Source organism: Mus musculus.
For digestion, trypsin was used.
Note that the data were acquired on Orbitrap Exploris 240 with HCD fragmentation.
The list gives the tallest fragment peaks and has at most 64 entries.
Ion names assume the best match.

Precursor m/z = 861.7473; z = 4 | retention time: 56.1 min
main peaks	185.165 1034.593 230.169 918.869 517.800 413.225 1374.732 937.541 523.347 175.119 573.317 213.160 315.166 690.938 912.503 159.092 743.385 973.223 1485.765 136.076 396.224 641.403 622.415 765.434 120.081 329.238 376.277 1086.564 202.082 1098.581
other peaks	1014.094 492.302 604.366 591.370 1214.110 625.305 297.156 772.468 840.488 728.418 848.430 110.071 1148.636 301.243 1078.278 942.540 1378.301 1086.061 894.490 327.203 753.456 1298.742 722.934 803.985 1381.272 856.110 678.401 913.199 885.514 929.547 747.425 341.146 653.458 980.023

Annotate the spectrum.
120.08 (imm. F), 136.08 (imm. Y), 185.17 (a2+), 202.08 (int. NS), 213.16 (b2+), 230.17 (intact tag), 297.16 (int. NSL-H2O), 315.17 (int. NSL), 327.20 (b3+), 341.15 (int. PEN), 376.28 (y1+), 396.22 (b4-H2O+), 517.80 (y7++), 523.35 (y2+), 622.42 (y3+), 653.46 (int. PVK(tmt)V), 728.42 (int. PEGSK(tmt)), 753.46 (y4+), 840.49 (y5+), 918.87 (y19+++), 937.54 (y6+), 973.22 (y20+++), 1014.09 (y14++), 1034.59 (y7+), 1148.64 (y8+), 1374.73 (y10+)

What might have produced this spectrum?
LVNSLYPEGSK(tmt)PVK(tmt)VPENPPSMVFK(tmt) [very high]

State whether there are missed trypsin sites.
Missed after K14; count 1.

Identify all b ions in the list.
b2 and b3.

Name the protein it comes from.
Transgelin (Tagln, P37804), residues 65 to 89.